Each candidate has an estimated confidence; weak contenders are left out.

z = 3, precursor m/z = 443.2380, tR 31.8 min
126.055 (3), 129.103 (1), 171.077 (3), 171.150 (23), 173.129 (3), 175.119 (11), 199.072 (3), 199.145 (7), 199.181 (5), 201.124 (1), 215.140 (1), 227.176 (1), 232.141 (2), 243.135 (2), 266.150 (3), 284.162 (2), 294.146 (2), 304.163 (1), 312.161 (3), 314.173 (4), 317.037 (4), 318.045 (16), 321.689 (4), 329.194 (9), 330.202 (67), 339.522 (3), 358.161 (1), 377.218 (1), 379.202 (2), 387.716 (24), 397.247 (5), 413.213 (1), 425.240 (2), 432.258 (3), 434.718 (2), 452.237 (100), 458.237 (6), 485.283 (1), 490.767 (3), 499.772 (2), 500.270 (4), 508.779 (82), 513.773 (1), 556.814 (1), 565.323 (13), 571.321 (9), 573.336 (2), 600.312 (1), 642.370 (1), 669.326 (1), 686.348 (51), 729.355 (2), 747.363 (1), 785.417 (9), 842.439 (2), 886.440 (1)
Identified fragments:
y1: 175.119
y2: 304.163
y3: 432.258
y5 2+: 330.202
y6 2+: 387.716
y7 2+: 452.237
y8 2+: 508.779
y8 3+: 339.522
y9 2+: 565.323
y9 3+: 377.218
b2: 199.072
b4: 425.240
y5-NH3: 642.370
y5-NH3 2+: 321.689
y6-NH3 2+: 379.202
y7-NH3: 886.440
y8-H2O 2+: 499.772
y8-NH3 2+: 500.270
y9-NH3 2+: 556.814
b3-H2O: 294.146
a2: 171.077
a3: 284.162
a4: 397.247
int. SL-CO: 173.129
int. LI-CO: 199.181
int. SL: 201.124
int. IE-CO: 215.140
int. LI: 227.176
int. IE: 243.135
int. IED: 358.161
int. ARKE: 485.283
Best candidate: [-17.0265]-QSLIEDARKER
P(correct): 0.99
Modified residues: cyclisation to pyroglutamate on the N-terminus
Formula: C55H94N18O20
Error: +2.3 ppm
Explained intensity: 68%
Source protein: Tyrosine 3-monooxygenase (TH, P07101)
Precursor neutral mass: 1326.692 Da
Stretches of unproven order: Q1-S2, A7-R8

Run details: Material from Homo sapiens was analysed. Digestion was done with trypsin. Fragmented by HCD.